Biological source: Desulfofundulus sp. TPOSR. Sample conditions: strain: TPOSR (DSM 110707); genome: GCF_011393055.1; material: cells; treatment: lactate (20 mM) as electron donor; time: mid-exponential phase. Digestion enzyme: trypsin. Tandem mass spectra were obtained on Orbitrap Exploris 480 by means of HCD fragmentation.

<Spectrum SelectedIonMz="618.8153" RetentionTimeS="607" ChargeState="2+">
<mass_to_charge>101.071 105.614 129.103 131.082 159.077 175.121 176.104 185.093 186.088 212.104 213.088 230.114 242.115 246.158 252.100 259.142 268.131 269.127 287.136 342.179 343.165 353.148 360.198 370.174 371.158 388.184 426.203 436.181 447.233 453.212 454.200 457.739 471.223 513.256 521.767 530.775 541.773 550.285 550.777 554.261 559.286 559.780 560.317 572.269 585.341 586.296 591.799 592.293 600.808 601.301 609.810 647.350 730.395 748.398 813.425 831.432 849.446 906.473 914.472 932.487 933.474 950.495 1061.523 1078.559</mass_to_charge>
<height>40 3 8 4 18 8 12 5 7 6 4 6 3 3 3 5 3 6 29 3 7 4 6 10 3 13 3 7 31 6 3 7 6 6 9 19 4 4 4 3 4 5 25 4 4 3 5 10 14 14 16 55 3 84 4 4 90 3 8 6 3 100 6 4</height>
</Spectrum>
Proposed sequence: TGQTTTSLSNAR, 99%
Molecular formula: C48H85N17O21
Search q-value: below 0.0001
Order not shown by the fragments: T1-G2
Explained peaks: [(101.071, "immonium Q"), (131.082, "a_2"), (159.077, "b_2"), (175.121, "y_1"), (186.088, "internal GQ"), (212.104, "internal QT-H2O"), (230.114, "internal QT"), (246.158, "y_2"), (259.142, "a_3"), (269.127, "b_3-H2O"), (287.136, "b_3"), (360.198, "y_3"), (370.174, "b_4-H2O"), (371.158, "b_4-NH3"), (388.184, "b_4"), (447.233, "y_4"), (471.223, "b_5-H2O"), (530.775, "y_10-H2O^2"), (559.286, "y_11-H2O^2"), (559.780, "y_11-NH3^2"), (560.317, "y_5"), (572.269, "b_6-H2O"), (609.810, "precursor-H2O^2"), (647.350, "y_6"), (748.398, "y_7"), (831.432, "y_8-H2O"), (849.446, "y_8"), (932.487, "y_9-H2O"), (933.474, "y_9-NH3"), (950.495, "y_9"), (1061.523, "y_10-NH3"), (1078.559, "y_10")]